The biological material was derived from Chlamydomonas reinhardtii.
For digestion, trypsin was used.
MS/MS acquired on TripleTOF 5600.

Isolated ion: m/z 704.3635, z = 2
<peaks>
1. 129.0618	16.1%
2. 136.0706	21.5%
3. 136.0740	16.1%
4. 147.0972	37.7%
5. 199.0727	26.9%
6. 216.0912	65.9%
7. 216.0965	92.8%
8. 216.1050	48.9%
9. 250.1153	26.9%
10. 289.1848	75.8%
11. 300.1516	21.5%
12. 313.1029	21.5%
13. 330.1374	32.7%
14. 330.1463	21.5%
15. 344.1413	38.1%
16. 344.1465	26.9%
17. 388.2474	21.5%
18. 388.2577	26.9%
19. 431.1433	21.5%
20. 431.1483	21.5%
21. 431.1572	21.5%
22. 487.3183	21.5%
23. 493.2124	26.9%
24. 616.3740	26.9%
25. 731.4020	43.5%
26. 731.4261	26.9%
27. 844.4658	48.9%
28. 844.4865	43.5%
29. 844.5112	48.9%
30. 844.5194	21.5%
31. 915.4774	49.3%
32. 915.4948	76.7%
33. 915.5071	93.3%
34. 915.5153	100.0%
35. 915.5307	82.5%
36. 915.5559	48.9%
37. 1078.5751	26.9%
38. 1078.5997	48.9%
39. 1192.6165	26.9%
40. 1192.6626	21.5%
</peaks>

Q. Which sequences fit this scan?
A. TNNYALDEVVAAK
Chance of being right: 99%
Other candidates: none

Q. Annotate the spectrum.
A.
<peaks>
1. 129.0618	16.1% n/a
2. 136.0706	21.5% n/a
3. 136.0740	16.1% Imm-Y
4. 147.0972	37.7% n/a
5. 199.0727	26.9% b2-NH3
6. 216.0912	65.9% n/a
7. 216.0965	92.8% b2
8. 216.1050	48.9% n/a
9. 250.1153	26.9% n/a
10. 289.1848	75.8% y3
11. 300.1516	21.5% n/a
12. 313.1029	21.5% n/a
13. 330.1374	32.7% b3
14. 330.1463	21.5% n/a
15. 344.1413	38.1% n/a
16. 344.1465	26.9% int. DEV
17. 388.2474	21.5% n/a
18. 388.2577	26.9% y4
19. 431.1433	21.5% n/a
20. 431.1483	21.5% n/a
21. 431.1572	21.5% n/a
22. 487.3183	21.5% y5
23. 493.2124	26.9% b4
24. 616.3740	26.9% y6
25. 731.4020	43.5% y7
26. 731.4261	26.9% n/a
27. 844.4658	48.9% n/a
28. 844.4865	43.5% y8
29. 844.5112	48.9% n/a
30. 844.5194	21.5% n/a
31. 915.4774	49.3% n/a
32. 915.4948	76.7% n/a
33. 915.5071	93.3% n/a
34. 915.5153	100.0% y9
35. 915.5307	82.5% n/a
36. 915.5559	48.9% n/a
37. 1078.5751	26.9% y10
38. 1078.5997	48.9% n/a
39. 1192.6165	26.9% y11
40. 1192.6626	21.5% n/a
</peaks>

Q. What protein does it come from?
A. Photosystem I reaction center subunit IV, chloroplastic (PSAE, P12352), residues 85 to 97.